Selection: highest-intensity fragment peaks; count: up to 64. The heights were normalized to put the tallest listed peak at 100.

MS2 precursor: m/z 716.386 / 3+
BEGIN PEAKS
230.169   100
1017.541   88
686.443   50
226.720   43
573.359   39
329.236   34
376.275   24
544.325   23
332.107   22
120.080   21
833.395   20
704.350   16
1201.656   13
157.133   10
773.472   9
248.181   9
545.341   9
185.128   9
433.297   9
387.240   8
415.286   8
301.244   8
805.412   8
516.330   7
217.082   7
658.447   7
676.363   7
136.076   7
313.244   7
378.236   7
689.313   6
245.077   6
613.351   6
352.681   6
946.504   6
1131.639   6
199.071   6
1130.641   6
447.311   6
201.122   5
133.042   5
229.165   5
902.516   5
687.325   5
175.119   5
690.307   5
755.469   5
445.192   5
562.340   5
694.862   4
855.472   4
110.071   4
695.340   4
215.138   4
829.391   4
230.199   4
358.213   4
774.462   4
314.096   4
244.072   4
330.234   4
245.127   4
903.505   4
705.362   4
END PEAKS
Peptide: (tmt)-VPFISEDIALEC(cam)E(-h2o)GK(tmt)
Conf.: probable, 85%
Next best: anything else (outside chance, 15%)
Chemical formula: C91[13C]8H157N19[15N]2O29S
Theoretical neutral mass: 2146.1386 Da
Source protein: Photosystem I reaction center subunit N, chloroplastic (PSAN, P49107)
Observed mass: 2146.136 Da
Stretches of unproven order: P2-F3
Annotation: 120.080: immonium F; 133.042: immonium C(cam); 157.133: internal-IA-CO; 185.128: internal-IA; 199.071: internal-SE-H2O; 201.122: internal-IS; 217.082: internal-SE; 230.169: tag ion; 245.077: internal-ED; 245.127: internal-PF; 301.244: a1; 314.096: internal-SED-H2O; 329.236: b1; 330.234: b1 iso1; 332.107: internal-SED; 352.681: y4 2+; 358.213: internal-PFI; 376.275: y1; 415.286: y2-H2O; 433.297: y2; 445.192: internal-ISED; 544.325: y3; 573.359: b3; 658.447: a4; 686.443: b4; 687.325: y4-NH3; 689.313: internal-PFISED; 690.307: internal-PFISED iso1; 704.350: y4; 705.362: y4 iso1; 755.469: b5-H2O; 773.472: b5; 833.395: y5; 902.516: b6; 903.505: b6 iso1; 946.504: y6; 1017.541: b7; 1130.641: b8; 1131.639: b8 iso1; 1201.656: b9

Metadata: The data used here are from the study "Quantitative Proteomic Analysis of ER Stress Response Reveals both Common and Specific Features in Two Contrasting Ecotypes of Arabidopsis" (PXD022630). The sample was prepared from Arabidopsis thaliana. Experimental condition: material: whole seedlings. Protein digestion was performed with trypsin. Instrument and fragmentation method: Q Exactive, HCD.